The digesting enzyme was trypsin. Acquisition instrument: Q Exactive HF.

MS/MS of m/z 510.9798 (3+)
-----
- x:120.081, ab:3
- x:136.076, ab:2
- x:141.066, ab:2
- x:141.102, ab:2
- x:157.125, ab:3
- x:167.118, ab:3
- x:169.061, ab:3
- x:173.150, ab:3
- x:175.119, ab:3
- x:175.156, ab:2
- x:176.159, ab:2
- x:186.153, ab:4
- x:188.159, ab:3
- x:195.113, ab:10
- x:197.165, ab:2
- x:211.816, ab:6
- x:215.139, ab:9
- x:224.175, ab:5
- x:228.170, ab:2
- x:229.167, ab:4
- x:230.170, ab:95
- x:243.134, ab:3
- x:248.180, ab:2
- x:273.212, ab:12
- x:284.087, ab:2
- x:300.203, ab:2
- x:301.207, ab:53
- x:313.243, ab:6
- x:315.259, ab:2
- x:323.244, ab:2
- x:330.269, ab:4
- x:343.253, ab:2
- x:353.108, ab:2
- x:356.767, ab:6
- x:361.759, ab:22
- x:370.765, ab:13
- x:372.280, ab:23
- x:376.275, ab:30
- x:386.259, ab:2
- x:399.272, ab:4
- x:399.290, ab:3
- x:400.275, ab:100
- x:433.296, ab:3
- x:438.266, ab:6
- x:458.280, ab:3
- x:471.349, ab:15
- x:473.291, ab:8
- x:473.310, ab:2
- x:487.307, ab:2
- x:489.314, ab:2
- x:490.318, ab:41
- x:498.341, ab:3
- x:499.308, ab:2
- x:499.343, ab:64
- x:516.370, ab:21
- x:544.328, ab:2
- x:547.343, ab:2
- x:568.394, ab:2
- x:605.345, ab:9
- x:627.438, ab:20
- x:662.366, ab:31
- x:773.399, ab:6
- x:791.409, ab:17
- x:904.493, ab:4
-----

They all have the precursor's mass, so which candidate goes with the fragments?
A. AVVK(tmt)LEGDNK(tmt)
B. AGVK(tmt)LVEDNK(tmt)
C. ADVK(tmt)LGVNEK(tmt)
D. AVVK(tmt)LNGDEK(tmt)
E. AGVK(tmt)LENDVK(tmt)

The answer is A, AVVK(tmt)LEGDNK(tmt).

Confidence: 99%
Peak labels:
230.170: tag ion
361.759: b5-H2O++
370.765: b5++
376.275: y1
473.291: y2-NH3
490.318: y2
605.345: y3
627.438: b4
662.366: y4
773.399: y5-H2O
791.409: y5
904.493: y6